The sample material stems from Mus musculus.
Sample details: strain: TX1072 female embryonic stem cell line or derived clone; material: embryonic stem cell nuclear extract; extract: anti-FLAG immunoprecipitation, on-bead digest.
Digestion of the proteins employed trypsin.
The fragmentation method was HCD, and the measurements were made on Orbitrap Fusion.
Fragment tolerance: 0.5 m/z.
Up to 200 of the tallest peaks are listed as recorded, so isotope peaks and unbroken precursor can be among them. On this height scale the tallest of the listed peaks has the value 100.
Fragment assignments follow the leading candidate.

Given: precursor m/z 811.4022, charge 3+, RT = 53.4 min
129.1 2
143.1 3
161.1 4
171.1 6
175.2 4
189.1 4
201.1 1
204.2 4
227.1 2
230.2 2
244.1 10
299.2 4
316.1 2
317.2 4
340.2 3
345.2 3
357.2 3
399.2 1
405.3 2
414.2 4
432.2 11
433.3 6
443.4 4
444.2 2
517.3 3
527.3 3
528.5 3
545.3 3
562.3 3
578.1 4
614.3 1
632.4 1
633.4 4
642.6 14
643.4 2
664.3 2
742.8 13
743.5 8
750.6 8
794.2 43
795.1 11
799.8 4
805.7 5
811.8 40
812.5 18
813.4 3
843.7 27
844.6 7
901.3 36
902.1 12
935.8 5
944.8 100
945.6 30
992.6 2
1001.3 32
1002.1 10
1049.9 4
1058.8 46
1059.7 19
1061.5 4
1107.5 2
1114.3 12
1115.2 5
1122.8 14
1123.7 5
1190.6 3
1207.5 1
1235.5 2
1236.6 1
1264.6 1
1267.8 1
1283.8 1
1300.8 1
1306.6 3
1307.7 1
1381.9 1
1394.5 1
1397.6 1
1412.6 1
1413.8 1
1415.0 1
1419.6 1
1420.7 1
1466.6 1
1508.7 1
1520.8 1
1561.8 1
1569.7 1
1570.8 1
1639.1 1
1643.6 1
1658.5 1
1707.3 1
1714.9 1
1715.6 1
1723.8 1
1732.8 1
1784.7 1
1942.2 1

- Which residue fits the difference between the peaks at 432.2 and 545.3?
  Difference 113.1, in line with leucine or isoleucine (L/I) (residue mass 113.1).

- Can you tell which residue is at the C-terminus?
  Arginine, written R.

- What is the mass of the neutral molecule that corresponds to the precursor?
  The expression (m/z − 1.00728) × 3 evaluates to 2431.185 Da.

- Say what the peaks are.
  175.2 (y1 +R), 443.4 (y7++), 578.1 (y10++ +VGI), 642.6 (y11++ +E), 750.6 (y13++ +TD), 794.2 (y14++ +S), 843.7 (y15++ +V), 901.3 (y16++ +D), 944.8 (y17++ +S), 1001.3 (y18++ +L), 1058.8 (y19++ +D), 1122.8 (y20++ +Q), 189.1 (b2 +ST), 317.2 (b3 +Q), 432.2 (b4 +D), 545.3 (b5 +L), 633.4 (y11-H2O++), 742.8 (y20-H2O+++), 171.1 (b2-H2O), 299.2 (b3-H2O), 414.2 (b4-H2O), 527.3 (b5-H2O), 161.1 (a2), 517.3 (a5), 805.7 (prec-H2O+++)

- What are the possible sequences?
  STQDLSDVSTDEVGIPLRNTER
Estimated confidence: 99%

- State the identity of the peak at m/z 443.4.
  You are looking at y7++ at m/z 443.4, which corresponds to the last 7 residues (PLRNTER), charge 2+.